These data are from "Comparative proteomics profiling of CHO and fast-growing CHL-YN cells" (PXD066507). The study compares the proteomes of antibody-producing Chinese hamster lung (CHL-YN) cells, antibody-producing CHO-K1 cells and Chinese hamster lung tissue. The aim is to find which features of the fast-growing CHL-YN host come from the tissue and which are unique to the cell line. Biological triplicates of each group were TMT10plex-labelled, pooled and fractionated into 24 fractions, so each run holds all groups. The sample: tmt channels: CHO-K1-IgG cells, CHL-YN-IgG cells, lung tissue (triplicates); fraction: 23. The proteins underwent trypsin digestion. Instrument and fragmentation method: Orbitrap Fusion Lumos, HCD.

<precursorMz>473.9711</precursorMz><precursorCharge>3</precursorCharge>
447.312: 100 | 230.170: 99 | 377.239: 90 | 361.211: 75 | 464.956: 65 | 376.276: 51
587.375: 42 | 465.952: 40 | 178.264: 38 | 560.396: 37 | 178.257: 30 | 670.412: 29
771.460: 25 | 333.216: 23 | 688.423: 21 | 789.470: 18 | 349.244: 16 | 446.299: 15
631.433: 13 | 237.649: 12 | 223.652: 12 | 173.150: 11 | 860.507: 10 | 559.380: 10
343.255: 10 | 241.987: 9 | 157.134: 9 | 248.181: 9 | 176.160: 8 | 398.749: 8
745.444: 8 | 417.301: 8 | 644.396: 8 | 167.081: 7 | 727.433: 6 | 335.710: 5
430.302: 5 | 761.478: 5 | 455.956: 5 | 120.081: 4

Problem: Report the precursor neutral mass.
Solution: A neutral mass of 1418.891 Da follows from (m/z − 1.00728) × 3.

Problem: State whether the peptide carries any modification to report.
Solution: Yes, it is modified: a TMT 6/10/11-plex tag on the N-terminus and a TMT 6/10/11-plex tag on K9.

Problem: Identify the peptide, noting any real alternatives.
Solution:
  (+229.16)-FPLTTALAK(+229.16) | secure, 99%

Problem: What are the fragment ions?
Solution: 120.081 = Imm-F | 230.170 = cleaved tag | 349.244 = a1 | 376.276 = y1 | 377.239 = b1 | 446.299 = a2 | 447.312 = y2 | 559.380 = a3 | 560.396 = y3 | 587.375 = b3 | 631.433 = y4 | 670.412 = b4-H2O | 688.423 = b4 | 761.478 = a5 | 771.460 = b5-H2O | 789.470 = b5 | 860.507 = b6

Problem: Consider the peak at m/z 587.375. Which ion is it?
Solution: The signal at m/z 587.375 corresponds to b3, namely the first 3 residues (FPL), charge 1+.